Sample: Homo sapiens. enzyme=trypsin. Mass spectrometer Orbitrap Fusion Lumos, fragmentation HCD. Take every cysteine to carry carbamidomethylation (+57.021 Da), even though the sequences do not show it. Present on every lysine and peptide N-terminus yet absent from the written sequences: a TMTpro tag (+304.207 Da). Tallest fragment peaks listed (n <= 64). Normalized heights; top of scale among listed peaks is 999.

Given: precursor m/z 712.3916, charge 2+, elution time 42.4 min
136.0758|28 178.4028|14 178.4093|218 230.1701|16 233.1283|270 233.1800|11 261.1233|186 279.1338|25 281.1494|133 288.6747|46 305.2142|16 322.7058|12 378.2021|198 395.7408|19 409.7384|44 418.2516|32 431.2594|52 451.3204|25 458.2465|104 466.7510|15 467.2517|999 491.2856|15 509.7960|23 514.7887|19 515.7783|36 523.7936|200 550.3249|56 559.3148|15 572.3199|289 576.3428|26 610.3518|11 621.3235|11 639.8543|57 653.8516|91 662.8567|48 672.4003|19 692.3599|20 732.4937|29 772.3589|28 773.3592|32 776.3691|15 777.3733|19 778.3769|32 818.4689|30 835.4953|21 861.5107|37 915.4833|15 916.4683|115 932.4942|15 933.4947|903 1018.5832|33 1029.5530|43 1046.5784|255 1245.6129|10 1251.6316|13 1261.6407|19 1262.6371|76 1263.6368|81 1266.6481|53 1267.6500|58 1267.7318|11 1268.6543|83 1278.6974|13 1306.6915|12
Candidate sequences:
* RDIEDIPYV	0.99
Modifications: only the fixed ones
Elemental formula: C58[13C]7H103N13[15N]2O20
Mass error: +0.5 ppm
Intensity explained: 75%
Cleavages seen: 6 of 8
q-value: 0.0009
Protein: Transcription elongation factor A protein-like 4 (TCEAL4, Q96EI5)
Position in protein: 207-215
Organism: Homo sapiens
Observed mass: 1422.769 Da
Peaks accounted for: 136.0758 Imm-Y, 233.1283 internal-PY-CO, 261.1233 internal-PY, 281.1494 y2, 305.2142 cleaved tag, 378.2021 y3, 409.7384 b4++, 458.2465 b5-H2O++, 467.2517 b5++, 491.2856 y4, 514.7887 b6-H2O++, 523.7936 b6++, 559.3148 b2-NH3, 572.3199 b7++, 576.3428 b2, 653.8516 b8++, 672.4003 b3-NH3, 818.4689 b4, 915.4833 b5-H2O, 916.4683 b5-NH3, 933.4947 b5, 1018.5832 a6, 1029.5530 b6-NH3, 1046.5784 b6, 1278.6974 a8, 1306.6915 b8